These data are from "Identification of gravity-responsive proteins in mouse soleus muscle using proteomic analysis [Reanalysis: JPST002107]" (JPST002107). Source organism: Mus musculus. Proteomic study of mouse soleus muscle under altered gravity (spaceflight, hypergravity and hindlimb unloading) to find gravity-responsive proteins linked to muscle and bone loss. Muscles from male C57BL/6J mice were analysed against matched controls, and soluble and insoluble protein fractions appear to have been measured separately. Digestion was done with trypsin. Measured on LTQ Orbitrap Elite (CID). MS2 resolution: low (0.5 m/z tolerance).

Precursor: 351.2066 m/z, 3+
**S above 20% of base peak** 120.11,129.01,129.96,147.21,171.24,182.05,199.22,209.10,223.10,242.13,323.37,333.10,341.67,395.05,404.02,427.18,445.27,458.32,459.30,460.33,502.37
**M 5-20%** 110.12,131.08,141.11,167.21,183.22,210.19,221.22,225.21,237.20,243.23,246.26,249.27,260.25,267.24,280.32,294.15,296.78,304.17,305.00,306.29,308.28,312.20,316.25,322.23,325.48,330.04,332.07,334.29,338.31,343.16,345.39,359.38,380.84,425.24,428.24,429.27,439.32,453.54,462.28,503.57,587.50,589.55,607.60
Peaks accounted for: 147.21 [y1], 246.26 [y2], 359.38 [y3], 460.33 [y4], 304.17 [y5^2], 308.28 [b2], 445.27 [b3], 404.02 [b6^2], 453.54 [b7^2], 167.21 [a1], 280.32 [a2], 110.12 [imm H], 120.11 [imm F]
Plausible peptides:
* [+57.0215]-HLHFTLVK 55%
* H[+57.0215]LHFTLVK 30%
Observed mass: 1050.598 Da